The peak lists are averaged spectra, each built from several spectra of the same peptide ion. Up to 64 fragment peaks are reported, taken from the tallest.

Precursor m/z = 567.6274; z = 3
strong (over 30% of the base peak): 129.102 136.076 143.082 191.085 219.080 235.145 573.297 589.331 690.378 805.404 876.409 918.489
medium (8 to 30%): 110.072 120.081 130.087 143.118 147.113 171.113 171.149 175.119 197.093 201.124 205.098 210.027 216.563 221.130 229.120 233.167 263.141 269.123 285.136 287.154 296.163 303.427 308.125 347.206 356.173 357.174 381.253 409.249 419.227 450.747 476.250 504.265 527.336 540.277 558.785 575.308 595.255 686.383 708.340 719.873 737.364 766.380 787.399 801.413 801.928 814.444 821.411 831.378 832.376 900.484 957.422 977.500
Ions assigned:
136.076,Imm-Y
175.119,y1+
235.145,a2+
263.141,b2+
287.154,y5++
347.206,y3+
476.250,y4+
573.297,y5+
686.383,y6+
719.873,y12++
801.413,y13++
801.928,y13++ iso1
814.444,y7+
977.500,y8+
Call: VYSM[Oxidation]KVYQLPEATR [99%]
Modifications: oxidation on M4 | Chemical formula: C76H121N19O23S | Theoretical neutral mass: 1699.8603 Da | Bond coverage: 9 of 13 | Protein: DNA gyrase subunit A (gyrA, P0AES4) | Position in protein: 599-612 | Organism: Escherichia coli | Order not shown by the fragments: S3-V6, A12-T13

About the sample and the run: Taxon: Escherichia coli. Precursors were fragmented using HCD.